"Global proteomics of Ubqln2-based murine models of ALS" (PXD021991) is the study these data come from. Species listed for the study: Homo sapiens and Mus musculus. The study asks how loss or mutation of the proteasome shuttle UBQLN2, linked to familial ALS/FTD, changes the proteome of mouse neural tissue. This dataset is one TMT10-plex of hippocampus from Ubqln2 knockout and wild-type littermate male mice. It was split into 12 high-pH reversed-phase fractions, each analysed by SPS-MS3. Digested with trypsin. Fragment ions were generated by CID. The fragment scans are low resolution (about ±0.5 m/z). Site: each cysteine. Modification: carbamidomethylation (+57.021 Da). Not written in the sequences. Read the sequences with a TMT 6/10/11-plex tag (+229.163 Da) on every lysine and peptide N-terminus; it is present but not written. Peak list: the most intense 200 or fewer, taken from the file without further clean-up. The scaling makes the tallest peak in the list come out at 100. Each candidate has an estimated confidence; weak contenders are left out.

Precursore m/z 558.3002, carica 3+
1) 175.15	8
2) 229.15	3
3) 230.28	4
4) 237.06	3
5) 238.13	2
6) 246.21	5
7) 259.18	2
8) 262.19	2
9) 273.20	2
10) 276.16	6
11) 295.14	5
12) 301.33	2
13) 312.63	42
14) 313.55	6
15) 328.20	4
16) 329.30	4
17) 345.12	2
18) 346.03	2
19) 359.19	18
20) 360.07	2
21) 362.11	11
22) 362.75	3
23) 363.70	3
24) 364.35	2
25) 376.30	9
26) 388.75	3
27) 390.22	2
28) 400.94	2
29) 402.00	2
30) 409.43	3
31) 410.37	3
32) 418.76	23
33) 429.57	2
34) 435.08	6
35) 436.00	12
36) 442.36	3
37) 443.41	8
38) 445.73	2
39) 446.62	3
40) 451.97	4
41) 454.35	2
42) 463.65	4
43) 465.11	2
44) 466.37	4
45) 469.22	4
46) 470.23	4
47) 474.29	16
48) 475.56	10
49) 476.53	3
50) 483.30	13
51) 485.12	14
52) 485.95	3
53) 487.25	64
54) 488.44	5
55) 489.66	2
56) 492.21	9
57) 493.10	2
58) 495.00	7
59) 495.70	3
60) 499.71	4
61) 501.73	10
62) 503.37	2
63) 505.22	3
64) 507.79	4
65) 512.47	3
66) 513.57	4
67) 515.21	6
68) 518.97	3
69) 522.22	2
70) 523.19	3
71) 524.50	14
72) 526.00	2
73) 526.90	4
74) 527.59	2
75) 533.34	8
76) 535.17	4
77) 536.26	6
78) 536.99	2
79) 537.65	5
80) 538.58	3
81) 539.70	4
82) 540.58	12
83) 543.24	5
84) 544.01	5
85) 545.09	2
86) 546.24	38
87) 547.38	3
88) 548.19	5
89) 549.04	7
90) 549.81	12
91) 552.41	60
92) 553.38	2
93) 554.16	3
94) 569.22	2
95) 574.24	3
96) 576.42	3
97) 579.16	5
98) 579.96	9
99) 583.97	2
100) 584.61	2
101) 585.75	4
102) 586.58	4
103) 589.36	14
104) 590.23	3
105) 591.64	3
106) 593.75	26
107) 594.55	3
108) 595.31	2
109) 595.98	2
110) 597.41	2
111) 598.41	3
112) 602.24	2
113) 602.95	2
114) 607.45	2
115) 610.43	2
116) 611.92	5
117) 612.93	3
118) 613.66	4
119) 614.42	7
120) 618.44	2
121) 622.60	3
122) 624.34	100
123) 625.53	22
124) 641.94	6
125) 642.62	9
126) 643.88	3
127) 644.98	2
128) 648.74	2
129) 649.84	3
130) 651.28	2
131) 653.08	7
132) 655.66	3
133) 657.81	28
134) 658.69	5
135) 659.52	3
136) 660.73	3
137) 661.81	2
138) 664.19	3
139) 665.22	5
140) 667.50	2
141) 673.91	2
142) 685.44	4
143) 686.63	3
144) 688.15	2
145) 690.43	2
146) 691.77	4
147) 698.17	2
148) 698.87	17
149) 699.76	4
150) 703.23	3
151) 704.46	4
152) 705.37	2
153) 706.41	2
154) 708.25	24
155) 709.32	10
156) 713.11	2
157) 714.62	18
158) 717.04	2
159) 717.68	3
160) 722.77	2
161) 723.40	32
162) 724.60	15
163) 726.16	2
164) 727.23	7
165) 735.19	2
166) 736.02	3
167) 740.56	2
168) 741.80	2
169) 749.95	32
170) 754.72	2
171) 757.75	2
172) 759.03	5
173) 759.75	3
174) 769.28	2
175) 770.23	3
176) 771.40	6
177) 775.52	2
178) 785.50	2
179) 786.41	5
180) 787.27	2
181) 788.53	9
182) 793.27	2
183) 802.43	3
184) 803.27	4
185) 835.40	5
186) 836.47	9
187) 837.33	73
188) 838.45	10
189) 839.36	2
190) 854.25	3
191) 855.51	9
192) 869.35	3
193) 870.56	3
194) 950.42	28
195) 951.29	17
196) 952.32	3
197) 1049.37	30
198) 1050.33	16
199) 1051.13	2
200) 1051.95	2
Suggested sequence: DFSEELVHQLAR
P(correct): 0.99
Chemical formula: C71[13C]4H118N19[15N]O23; Error: +0.3 ppm; Matched intensity: 53%; Backbone bonds with an ion: 10 of 11; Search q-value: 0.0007; Source protein: Fasciculation and elongation protein zeta-1 (Fez1, Q8K0X8); Location: 245-256; Measured neutral mass: 1671.879 Da; Order not fixed by the main ion series: S3-E4
Annotated peaks:
- y1, 175.15
- y5²⁺, 312.63
- b1, 345.12
- y3, 359.19
- y3 iso1, 360.07
- y6²⁺, 362.11
- y7²⁺, 418.76
- b2-H2O or y8-H2O²⁺, 474.29
- b6²⁺, 475.56
- y8²⁺, 483.30
- y4, 487.25
- y4 iso1, 488.44
- b2, 492.21
- b2 iso1, 493.10
- precursor-H2O³⁺, 552.41
- b8²⁺, 593.75
- y5, 624.34
- y5 iso1, 625.53
- b9²⁺, 657.81
- b4, 708.25
- b4 iso1, 709.32
- b10²⁺, 714.62
- y6, 723.40
- y6 iso1, 724.60
- b11²⁺, 749.95
- y7, 836.47
- b5, 837.33
- b5 iso1, 838.45
- b6, 950.42
- b6 iso1, 951.29
- b7, 1049.37
- b7 iso1, 1050.33